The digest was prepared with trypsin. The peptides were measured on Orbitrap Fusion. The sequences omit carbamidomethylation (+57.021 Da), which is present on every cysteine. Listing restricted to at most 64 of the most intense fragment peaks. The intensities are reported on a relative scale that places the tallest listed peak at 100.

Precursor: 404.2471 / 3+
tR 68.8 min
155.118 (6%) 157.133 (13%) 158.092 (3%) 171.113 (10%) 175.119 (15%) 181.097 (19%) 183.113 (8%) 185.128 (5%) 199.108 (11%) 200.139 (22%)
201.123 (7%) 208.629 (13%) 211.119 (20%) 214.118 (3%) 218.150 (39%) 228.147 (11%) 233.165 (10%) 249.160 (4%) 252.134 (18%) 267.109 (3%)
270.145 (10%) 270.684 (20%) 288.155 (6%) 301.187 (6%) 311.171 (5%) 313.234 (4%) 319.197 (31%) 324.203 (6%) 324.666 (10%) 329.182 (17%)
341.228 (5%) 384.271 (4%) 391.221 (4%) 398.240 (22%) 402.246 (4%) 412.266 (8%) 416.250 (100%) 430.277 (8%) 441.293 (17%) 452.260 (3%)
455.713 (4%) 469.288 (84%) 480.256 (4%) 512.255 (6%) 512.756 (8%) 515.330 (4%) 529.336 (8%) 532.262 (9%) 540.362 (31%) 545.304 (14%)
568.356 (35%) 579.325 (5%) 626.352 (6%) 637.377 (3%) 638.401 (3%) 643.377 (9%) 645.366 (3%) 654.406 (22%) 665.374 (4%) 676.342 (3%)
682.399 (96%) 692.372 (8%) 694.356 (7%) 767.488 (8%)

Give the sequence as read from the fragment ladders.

The neutral mass calculated from the precursor m/z 404.2471 and charge 3+ is 1209.719 Da.

y ladder as read from the C-terminus, with water plus a proton (19.018) as the base:
y2 218.150: +199.132 = possibly A + K (order not shown)
y3 319.197: +101.047 = T
y4 416.250: +97.053 = P
y5 529.336: +113.086 = L/I
y6 643.377: +114.041 = N
Last y ion to whole peptide (MH+): 567.35 = residues left unassigned

Beginning at a proton (1.007), read the b ions from the N-terminus:
b2 228.147: +227.140 = possibly A + R, or L/I + N, or Q + V (order not shown)
b3 341.228: +113.081 = L/I
b4 412.266: +71.038 = A
b5 469.288: +57.022 = G
b6 568.356: +99.068 = V
b7 682.399: +114.043 = N

Together the steps give <227.140>LAGVNLPT<199.132>, with each open stretch written as its mass. Any L could be I.

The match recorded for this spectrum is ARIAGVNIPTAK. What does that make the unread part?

AR weighs 227.138, for the gap of 227.140.
AK weighs 199.132, for the gap of 199.132.
The peptide's calculated mass is 1209.719 Da.

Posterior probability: 99%
Peak labels: y(4) 416.250, b(7) 682.399, b(5) 469.288, y(2) 218.150, b(6) 568.356, a(6) 540.362, y(3) 319.197, a(7) 654.406, y(2)-H2O 200.139, y(4)-H2O 398.240, b(2)-NH3 211.119, int. PT-H2O 181.097, int. PTA-H2O 252.134, a(5) 441.293, int. IA-CO 157.133, y(4)^2 208.629, b(2) 228.147, int. PT 199.108, int. PT-CO 171.113, int. PTA 270.145, y(6) 643.377, y(5) 529.336, b(4) 412.266, y(2)-NH3 201.123, y(6)-NH3 626.352, y(3)-H2O 301.187, b(3)-NH3 324.203, b(3) 341.228, int. IA 185.128, a(4) 384.271, a(3) 313.234, b(7)-NH3 665.374, b(5)-NH3 452.260, int. VN 214.118